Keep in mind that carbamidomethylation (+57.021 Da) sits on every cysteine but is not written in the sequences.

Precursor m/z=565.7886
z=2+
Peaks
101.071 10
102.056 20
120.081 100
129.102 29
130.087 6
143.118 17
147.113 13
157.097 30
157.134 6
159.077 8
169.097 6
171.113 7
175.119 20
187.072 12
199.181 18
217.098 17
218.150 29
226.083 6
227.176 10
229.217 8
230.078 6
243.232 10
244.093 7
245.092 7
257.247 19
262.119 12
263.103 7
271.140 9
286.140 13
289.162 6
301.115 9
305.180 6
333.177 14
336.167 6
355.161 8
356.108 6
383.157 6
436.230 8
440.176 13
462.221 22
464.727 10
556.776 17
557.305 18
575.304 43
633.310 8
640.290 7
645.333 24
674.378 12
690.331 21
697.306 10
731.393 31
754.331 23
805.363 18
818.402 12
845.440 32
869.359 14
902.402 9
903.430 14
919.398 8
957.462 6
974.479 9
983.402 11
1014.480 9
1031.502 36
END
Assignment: VGENGVIEDAK (0.99)
Formula: C47H79N13O19
Precursor error: +1.0 ppm
Share of listed intensity explained: 40%
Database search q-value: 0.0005
Protein: Iron-sulfur cluster assembly scaffold protein IscU (iscU, A0AAW9CWX8)
Residues: 47-57
Protein's organism: Burkholderia thailandensis
Observed mass: 1129.563 Da
Interpreted peaks: 102.056 [immonium E], 129.102 [a2+], 130.087 [y1-NH3+], 147.113 [y1+], 157.097 [b2+], 218.150 [y2+], 271.140 [int. NGV], 286.140 [b3+], 301.115 [int. GEN], 333.177 [y3+], 383.157 [b4-NH3+], 440.176 [b5-NH3+], 462.221 [y4+], 575.304 [y5+], 674.378 [y6+], 731.393 [y7+], 845.440 [y8+], 957.462 [y9-NH3+], 974.479 [y9+], 1014.480 [y10-NH3+], 1031.502 [y10+]

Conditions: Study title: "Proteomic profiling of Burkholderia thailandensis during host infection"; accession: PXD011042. Organisms in this study: Homo sapiens and Burkholderia thailandensis. Sample conditions: extract: total lysate (input); fraction: gel band 9. Cleaved with trypsin. The instrument used was Q Exactive.